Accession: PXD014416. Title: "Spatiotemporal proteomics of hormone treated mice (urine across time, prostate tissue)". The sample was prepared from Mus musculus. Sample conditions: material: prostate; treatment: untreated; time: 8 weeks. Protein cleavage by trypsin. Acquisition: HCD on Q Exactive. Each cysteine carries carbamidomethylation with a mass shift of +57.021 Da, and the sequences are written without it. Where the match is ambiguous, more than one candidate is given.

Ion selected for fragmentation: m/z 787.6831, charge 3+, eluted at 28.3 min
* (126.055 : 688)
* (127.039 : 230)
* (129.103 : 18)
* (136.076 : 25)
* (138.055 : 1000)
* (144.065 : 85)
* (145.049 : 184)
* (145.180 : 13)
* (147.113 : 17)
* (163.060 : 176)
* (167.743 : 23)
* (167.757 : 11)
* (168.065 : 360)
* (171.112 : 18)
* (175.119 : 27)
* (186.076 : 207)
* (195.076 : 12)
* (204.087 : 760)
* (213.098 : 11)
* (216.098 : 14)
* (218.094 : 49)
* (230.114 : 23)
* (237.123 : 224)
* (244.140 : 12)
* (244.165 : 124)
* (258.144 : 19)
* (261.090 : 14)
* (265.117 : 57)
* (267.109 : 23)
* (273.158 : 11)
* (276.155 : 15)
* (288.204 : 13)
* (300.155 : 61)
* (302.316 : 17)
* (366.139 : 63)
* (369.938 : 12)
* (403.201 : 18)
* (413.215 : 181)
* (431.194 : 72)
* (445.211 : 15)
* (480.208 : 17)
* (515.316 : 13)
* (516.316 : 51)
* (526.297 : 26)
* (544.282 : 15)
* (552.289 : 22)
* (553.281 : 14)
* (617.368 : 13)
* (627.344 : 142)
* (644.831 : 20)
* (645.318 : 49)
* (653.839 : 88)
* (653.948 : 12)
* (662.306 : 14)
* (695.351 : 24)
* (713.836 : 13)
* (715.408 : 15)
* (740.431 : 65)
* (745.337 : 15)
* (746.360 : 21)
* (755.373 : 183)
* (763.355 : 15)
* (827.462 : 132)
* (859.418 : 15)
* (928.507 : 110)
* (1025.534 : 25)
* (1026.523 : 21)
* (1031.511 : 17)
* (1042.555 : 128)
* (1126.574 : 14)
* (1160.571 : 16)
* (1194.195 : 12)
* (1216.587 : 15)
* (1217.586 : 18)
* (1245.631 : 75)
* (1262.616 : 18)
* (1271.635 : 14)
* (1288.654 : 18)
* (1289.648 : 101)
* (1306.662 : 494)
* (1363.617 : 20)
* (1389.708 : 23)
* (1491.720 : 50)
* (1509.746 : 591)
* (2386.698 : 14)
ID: TYN(HexNAc2Hex4)TSITIHEK
Estimated confidence: fairly confident, 90%
Modifications: an N-glycan of composition HexNAc2Hex4 on N3 | Elemental formula: C97H157N17O50 | Bond coverage: 9 of 10 | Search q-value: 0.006 | From protein: Mucin-2 (Fcgbpl1, E9PVG8) | Order not fixed by the main ion series: T1-Y2
Fragment ions:
129.10 → y1-H2O
136.08 → imm(Y)
138.06 → HexNAc fragment
144.07 → HexNAc fragment
147.11 → y1
168.07 → HexNAc-2H2O
186.08 → HexNAc-H2O
204.09 → HexNAc
216.10 → int NT
237.12 → a2
258.14 → y2-H2O
265.12 → b2
267.11 → int HE
276.16 → y2
366.14 → HexHexNAc
413.22 → y3
480.21 → b4
526.30 → y4
627.34 → y5
653.84 → Y0++
662.31 → b6-H2O
740.43 → y6
755.37 → Y1++
763.36 → b7-H2O
827.46 → y7
928.51 → y8
1025.53 → y9-NH3
1031.51 → b9
1042.56 → y9
1160.57 → b10
1306.66 → Y0
1509.75 → Y1